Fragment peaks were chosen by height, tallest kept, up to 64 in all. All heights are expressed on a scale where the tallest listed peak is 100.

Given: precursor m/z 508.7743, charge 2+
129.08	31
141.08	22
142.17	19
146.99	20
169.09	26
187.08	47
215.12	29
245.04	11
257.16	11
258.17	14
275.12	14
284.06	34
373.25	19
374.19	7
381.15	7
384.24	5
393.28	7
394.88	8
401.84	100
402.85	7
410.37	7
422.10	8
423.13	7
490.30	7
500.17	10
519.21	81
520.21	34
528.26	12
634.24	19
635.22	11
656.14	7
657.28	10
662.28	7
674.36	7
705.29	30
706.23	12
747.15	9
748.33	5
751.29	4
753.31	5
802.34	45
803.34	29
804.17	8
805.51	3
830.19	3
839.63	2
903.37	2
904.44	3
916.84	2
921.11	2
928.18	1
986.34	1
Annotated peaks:
  129.08 y1-H2O
  146.99 y1
  187.08 a2
  215.12 b2
  257.16 y2-H2O
  258.17 y2-NH3
  275.12 y2
  284.06 a3
  401.84 y7²⁺
  422.10 y3
  519.21 y4
  520.21 y4 M+1
  634.24 y5
  705.29 y6
  706.23 y6 M+1
  802.34 y7
  803.34 y7 M+1
  903.37 y8
Match: LTPADPFQK (confident)
Chemical formula: C47H73N11O14; Monoisotopic mass: 1015.5338 Da; Precursor error: +0.2 ppm; Backbone bonds with an ion: 8 of 8; Observed mass: 1015.534 Da; Order not shown by the fragments: none

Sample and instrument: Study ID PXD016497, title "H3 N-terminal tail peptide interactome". Source organism: Xenopus laevis. The peptides come from proteins digested with trypsin. Tandem mass spectra were obtained on Orbitrap Fusion by means of HCD fragmentation. Expect fragment mass errors of up to 0.5 m/z.